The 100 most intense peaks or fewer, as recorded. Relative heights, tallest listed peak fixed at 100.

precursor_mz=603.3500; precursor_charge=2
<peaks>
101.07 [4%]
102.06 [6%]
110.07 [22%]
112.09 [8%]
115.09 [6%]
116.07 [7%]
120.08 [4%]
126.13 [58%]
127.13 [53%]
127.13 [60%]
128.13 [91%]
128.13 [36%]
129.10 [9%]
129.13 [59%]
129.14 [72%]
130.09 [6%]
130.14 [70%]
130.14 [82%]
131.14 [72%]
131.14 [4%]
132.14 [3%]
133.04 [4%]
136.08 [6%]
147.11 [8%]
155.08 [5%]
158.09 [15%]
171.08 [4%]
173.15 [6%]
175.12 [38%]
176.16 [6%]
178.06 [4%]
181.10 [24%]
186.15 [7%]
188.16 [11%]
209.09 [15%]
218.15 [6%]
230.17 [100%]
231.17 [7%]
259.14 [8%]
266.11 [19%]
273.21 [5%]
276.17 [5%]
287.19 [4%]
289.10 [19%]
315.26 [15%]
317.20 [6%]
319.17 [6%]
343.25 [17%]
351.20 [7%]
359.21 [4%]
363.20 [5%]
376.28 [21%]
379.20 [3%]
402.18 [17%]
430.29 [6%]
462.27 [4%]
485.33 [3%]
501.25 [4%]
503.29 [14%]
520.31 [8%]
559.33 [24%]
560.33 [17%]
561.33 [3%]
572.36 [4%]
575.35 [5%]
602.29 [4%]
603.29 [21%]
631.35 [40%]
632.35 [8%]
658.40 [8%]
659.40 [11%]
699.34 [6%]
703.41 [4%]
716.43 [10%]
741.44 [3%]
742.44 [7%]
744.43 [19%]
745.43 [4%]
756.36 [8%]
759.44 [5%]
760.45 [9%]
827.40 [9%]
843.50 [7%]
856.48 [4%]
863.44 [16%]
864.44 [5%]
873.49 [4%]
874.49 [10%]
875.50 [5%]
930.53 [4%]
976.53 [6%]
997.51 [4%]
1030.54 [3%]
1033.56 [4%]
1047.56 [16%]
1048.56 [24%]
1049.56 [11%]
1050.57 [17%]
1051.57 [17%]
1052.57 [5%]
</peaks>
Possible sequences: {"(tmt)-IC(cam)QIVSTR": 0.99}
Monoisotopic mass: 1204.6801 Da
Share of listed intensity explained: 66%
Bonds covered: 7 of 7
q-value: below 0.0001
From protein: Hexokinase-2 (Hk2, O08528)
Protein's organism: Mus musculus
Measured neutral mass: 1204.685 Da
Order taken from the database: none
Interpreted peaks: y1 175.12, y2 276.17, y3 363.20, y4 462.27, y5 575.35, y6 703.41, y7 863.44, b1 343.25, b2 503.29, b3 631.35, b4 744.43, b5 843.50, b6 930.53, y1-NH3 158.09, y2-NH3 259.14, a1 315.26, a4 716.43, internal-C(cam)QI 402.18, internal-C(cam)QIV 501.25, imm(Q) 101.07, imm(R-NH3) 112.09, imm(C(cam)) 133.04, cleaved tag 230.17, reporter ion 126.13, reporter ion 127.13, reporter ion 127.13, reporter ion 128.13, reporter ion 128.13, reporter ion 129.13, reporter ion 129.14, reporter ion 130.14, reporter ion 130.14, reporter ion 131.14, reporter ion 131.14, reporter ion iso1 132.14, cleaved tag iso1 231.17, b3 iso1 632.35, b4 iso1 745.43, y7 iso1 864.44

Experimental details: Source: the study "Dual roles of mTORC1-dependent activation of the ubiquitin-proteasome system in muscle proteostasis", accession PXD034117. Sample organism: Mus musculus. Recorded for this sample: material: skeletal muscle. Proteins were subjected to digestion with trypsin. Note that the instrument was Q Exactive HF.